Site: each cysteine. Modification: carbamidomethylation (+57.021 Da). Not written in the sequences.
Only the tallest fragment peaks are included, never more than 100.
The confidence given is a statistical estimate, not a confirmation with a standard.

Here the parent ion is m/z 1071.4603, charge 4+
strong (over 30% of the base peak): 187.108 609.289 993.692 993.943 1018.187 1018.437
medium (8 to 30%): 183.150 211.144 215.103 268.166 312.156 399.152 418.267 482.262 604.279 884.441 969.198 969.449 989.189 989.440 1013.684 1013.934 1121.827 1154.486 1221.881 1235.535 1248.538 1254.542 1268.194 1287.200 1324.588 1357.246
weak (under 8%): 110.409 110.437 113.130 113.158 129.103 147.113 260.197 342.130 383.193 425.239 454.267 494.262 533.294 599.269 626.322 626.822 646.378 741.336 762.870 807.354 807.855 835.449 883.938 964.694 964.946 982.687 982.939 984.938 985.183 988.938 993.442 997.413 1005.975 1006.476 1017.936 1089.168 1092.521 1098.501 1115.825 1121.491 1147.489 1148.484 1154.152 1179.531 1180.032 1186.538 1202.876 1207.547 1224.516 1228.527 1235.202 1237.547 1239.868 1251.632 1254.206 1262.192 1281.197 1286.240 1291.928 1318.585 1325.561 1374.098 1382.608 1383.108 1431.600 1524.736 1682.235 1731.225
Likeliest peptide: DVPLGPEDPKEEDGSFDYS[+79.9663]DEDNKPLQGSQTS[+79.9663]LDGTIK - 30% or DVPLGPEDPKEEDGSFDYS[+79.9663]DEDNKPLQGSQT[+79.9663]SLDGTIK - 15% or DVPLGPEDPKEEDGSFDYS[+79.9663]DEDNKPLQGS[+79.9663]QTSLDGTIK - 10% or DVPLGPEDPKEEDGSFDY[+79.9663]SDEDNKPLQGSQTS[+79.9663]LDGTIK - 10%
Peaks accounted for, assuming the first: y1 at 147.113, y2 at 260.197, y4 at 418.267, y5 at 533.294, y6 at 646.378, y11 at 1186.538, y14 at 1524.736, y14(2+) at 762.870, y16(2+) at 883.938, y18(2+) at 1005.975, y21(2+) at 1228.527, y25(2+) at 1431.600, y30(3+) at 1154.152, y36(4+) at 1017.936, b2 at 215.103, b3 at 312.156, b4 at 425.239, b5 at 482.262, y1-H2O at 129.103, y21-H3PO4(2+) at 1179.531, y25-H3PO4(2+) at 1382.608, a2 at 187.108, a5 at 454.267, y16(2+) 13C at 884.441, y18(2+) 13C at 1006.476, y30(3+) 13C at 1154.486, y21-H3PO4(2+) 13C at 1180.032, y25-H3PO4(2+) 13C at 1383.108

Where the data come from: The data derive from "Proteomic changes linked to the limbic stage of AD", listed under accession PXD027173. Origin (species): Homo sapiens. The sample: material: brain tissue, entorhinal cortex; clinical group: Alzheimer's disease (Braak stage III-IV); extract: Fe(III)-IMAC phosphopeptide enrichment. Digestion of the proteins employed trypsin. Spectra were acquired by HCD fragmentation; the instrument was Q Exactive HF.